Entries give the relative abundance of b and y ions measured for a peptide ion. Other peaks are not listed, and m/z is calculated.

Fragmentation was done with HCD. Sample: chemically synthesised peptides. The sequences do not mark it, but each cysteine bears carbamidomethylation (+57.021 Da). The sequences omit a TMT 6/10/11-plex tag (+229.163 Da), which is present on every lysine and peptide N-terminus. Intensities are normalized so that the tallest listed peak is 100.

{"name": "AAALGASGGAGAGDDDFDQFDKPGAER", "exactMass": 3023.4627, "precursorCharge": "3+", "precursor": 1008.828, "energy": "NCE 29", "ms2": [[175.119,13,"y1+"],[301.207,12,"b1+"],[304.162,2,"y2+"],[372.244,13,"b2+"],[375.199,1,"y3+"],[432.220,3,"y4+"],[443.282,26,"b3+"],[443.769,100,"y6++"],[501.283,3,"y7++"],[529.273,24,"y5+"],[556.366,21,"b4+"],[574.817,3,"y8++"],[613.387,12,"b5+"],[638.846,37,"y9++"],[684.424,13,"b6+"],[696.359,3,"y10++"],[769.894,23,"y11++"],[771.456,10,"b7+"],[827.407,14,"y12++"],[884.921,14,"y13++"],[886.531,22,"y6+"],[956.536,9,"b10+"],[970.945,3,"y15++"],[1001.558,4,"y7+"],[1006.463,2,"y16++"],[1013.558,6,"b11+"],[1034.974,4,"y17++"],[1070.493,2,"y18++"],[1084.595,5,"b12+"],[1099.003,2,"y19++"],[1127.514,3,"y20++"],[1141.616,2,"b13+"],[1148.626,3,"y8+"],[1171.030,5,"y21++"],[1206.549,3,"y22++"],[1235.059,10,"y23++"],[1248.606,7,"b22++"],[1256.643,10,"b14+"],[1276.685,6,"y9+"],[1291.601,4,"y24++"],[1327.120,3,"y25++"],[1362.639,3,"y26++"],[1371.670,8,"b15+"],[1391.712,2,"y10+"],[1425.683,5,"b26++"],[1486.697,10,"b16+"],[1538.780,3,"y11+"],[1633.766,1,"b17+"],[1653.807,2,"y12+"],[1748.792,11,"b18+"],[1768.834,2,"y13+"],[1940.882,2,"y15+"]]}

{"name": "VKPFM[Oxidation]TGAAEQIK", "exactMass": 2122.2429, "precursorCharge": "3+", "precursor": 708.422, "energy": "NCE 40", "ms2": [[329.239,35,"b1+"],[343.752,33,"b2++"],[376.276,100,"y1+"],[392.278,4,"b3++"],[465.812,28,"b4++"],[489.360,48,"y2+"],[539.330,5,"b5++"],[589.854,2,"b6++"],[617.418,34,"y3+"],[653.883,5,"b8++"],[686.497,31,"b2+"],[689.402,2,"b9++"],[746.461,30,"y4+"],[753.923,2,"b10++"],[817.498,22,"y5+"],[817.952,1,"b11++"],[888.535,10,"y6+"],[930.618,8,"b4+"],[945.557,33,"y7+"],[1046.604,13,"y8+"],[1306.759,2,"b8+"]]}

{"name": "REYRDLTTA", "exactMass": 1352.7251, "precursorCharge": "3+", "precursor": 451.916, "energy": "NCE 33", "ms2": [[191.103,87,"y2+"],[193.639,10,"b1++"],[258.161,13,"b2++"],[405.234,7,"y4+"],[417.743,11,"b4++"],[475.256,100,"b5++"],[531.798,13,"b6++"],[582.322,25,"b7++"],[632.846,13,"b8++"],[839.426,8,"y7+"]]}

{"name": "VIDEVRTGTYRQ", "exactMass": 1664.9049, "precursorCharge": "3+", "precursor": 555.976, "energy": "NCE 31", "ms2": [[147.076,4,"y1+"],[303.178,1,"y2+"],[329.239,6,"b1+"],[441.233,1,"y7++"],[442.323,4,"b2+"],[466.241,2,"y3+"],[471.285,7,"b6++"],[490.767,100,"y8++"],[521.808,1,"b7++"],[555.289,68,"y9++"],[557.350,61,"b3+"],[567.289,3,"y4+"],[600.843,10,"b9++"],[612.802,2,"y10++"],[624.310,9,"y5+"],[669.344,9,"y11++"],[682.375,13,"b10++"],[686.392,67,"b4+"],[725.358,21,"y6+"],[785.461,5,"b5+"]]}

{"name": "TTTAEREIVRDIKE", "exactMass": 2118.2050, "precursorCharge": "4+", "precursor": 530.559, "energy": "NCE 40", "ms2": [[148.060,13,"y1+"],[253.163,4,"y2++"],[331.218,18,"b1+"],[432.266,27,"b2+"],[445.251,29,"b6++"],[462.947,56,"y9+++"],[494.803,22,"y6++"],[501.277,64,"b11+++"],[505.318,82,"y2+"],[505.961,7,"y10+++"],[509.772,36,"b7++"],[529.640,4,"y11+++"],[533.313,49,"b3+"],[538.972,4,"b12+++"],[551.345,64,"y7++"],[563.323,7,"y12+++"],[566.314,38,"b8++"],[597.005,18,"y13+++"],[604.350,49,"b4+"],[615.866,100,"y8++"],[618.402,33,"y3+"],[693.899,4,"b10++"],[751.412,7,"b11++"],[807.954,7,"b12++"]]}

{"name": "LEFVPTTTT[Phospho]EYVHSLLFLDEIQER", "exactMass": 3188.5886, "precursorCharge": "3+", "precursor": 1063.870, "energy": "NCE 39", "ms2": [[175.119,22,"y1+"],[304.162,3,"y2+"],[343.254,15,"b1+"],[432.220,5,"y3+"],[472.297,33,"b2+"],[545.304,15,"y4+"],[619.365,55,"b3+"],[674.347,40,"y5+"],[718.434,100,"b4+"],[750.396,4,"y12++"],[789.374,13,"y6+"],[902.458,13,"y7+"],[916.534,13,"b6+"],[1017.582,8,"b7+"],[1049.526,26,"y8+"],[1162.610,20,"y9+"],[1275.694,17,"y10+"],[1362.726,30,"y11+"],[1499.785,13,"y12+"],[1598.854,2,"y13+"]]}

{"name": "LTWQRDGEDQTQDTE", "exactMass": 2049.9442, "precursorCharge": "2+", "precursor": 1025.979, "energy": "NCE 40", "ms2": [[148.060,16,"y1+"],[249.108,15,"y2+"],[343.254,59,"b1+"],[364.135,2,"y3+"],[444.302,49,"b2+"],[543.798,5,"b7++"],[608.320,18,"b8++"],[630.381,24,"b3+"],[665.833,100,"b9++"],[729.862,11,"b10++"],[758.440,24,"b4+"],[780.386,5,"b11++"],[844.416,3,"b12++"],[901.929,14,"b13++"],[914.541,3,"b5+"],[1029.568,7,"b6+"],[1215.632,2,"b8+"],[1330.659,12,"b9+"]]}

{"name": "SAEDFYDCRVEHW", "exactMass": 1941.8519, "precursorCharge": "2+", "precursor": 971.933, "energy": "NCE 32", "ms2": [[317.202,20,"b1+"],[342.156,20,"y2+"],[388.239,10,"b2+"],[471.199,7,"y3+"],[517.282,21,"b3+"],[570.267,5,"y4+"],[632.309,85,"b4+"],[687.303,9,"b9++"],[736.838,7,"b10++"],[779.377,13,"b5+"],[801.359,51,"b11++"],[869.888,68,"b12++"],[886.399,100,"y6+"],[942.441,16,"b6+"],[1001.426,7,"y7+"],[1057.468,66,"b7+"],[1164.489,6,"y8+"],[1311.557,26,"y9+"]]}

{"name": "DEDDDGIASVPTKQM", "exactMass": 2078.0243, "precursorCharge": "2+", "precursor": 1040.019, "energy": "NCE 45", "ms2": [[345.197,96,"b1+"],[474.240,34,"b2+"],[589.267,73,"b3+"],[635.375,24,"y3+"],[704.294,63,"b4+"],[736.422,12,"y4+"],[819.321,100,"b5+"],[833.475,48,"y5+"],[876.342,95,"b6+"],[989.426,33,"b7+"],[1060.463,18,"b8+"],[1147.495,9,"b9+"]]}